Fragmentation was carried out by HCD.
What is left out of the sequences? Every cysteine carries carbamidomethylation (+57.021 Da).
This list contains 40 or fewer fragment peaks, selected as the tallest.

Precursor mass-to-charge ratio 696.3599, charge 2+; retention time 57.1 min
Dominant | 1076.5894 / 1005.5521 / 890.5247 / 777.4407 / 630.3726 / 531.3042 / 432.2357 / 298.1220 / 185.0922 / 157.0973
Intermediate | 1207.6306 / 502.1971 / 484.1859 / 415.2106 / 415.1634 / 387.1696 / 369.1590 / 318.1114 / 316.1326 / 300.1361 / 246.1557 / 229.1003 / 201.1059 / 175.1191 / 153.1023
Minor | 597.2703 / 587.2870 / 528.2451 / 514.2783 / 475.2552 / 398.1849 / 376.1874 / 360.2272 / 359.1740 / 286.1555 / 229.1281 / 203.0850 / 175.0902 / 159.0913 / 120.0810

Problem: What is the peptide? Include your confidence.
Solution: SPMADLFVVWAR (confidence 99%)

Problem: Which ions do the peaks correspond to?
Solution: 120.0810 F immonium, 157.0973 a2, 159.0913 W immonium, 175.0902 int. MA-CO, 175.1191 y1, 185.0922 b2, 201.1059 int. PM-CO, 203.0850 int. MA, 229.1003 int. PM, 229.1281 y2-NH3, 246.1557 y2, 286.1555 int. VW, 298.1220 b3-H2O, 300.1361 int. PMA, 316.1326 b3, 318.1114 int. MAD, 359.1740 a4, 360.2272 int. LFV, 369.1590 b4-H2O, 376.1874 int. DLF, 387.1696 b4, 415.1634 int. PMAD, 415.2106 y3-NH3, 432.2357 y3, 475.2552 int. DLFV, 484.1859 b5-H2O, 502.1971 b5, 514.2783 y4-NH3, 528.2451 int. PMADL, 531.3042 y4, 597.2703 b6-H2O, 630.3726 y5, 777.4407 y6, 890.5247 y7, 1005.5521 y8, 1076.5894 y9, 1207.6306 y10

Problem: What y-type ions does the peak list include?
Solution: y1, y2, y3, y4, y5, y6, y7, y8, y9 and y10.

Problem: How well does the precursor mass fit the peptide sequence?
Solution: That is an error of -1.1 ppm, since the calculated m/z is 696.3606.

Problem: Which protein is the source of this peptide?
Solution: Glutaryl-CoA dehydrogenase, mitochondrial (GCDH, Q92947), residues 216 to 227.

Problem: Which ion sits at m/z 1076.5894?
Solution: m/z 1076.5894 corresponds to y9, i.e. the last 9 residues (ADLFVVWAR), charge 1+.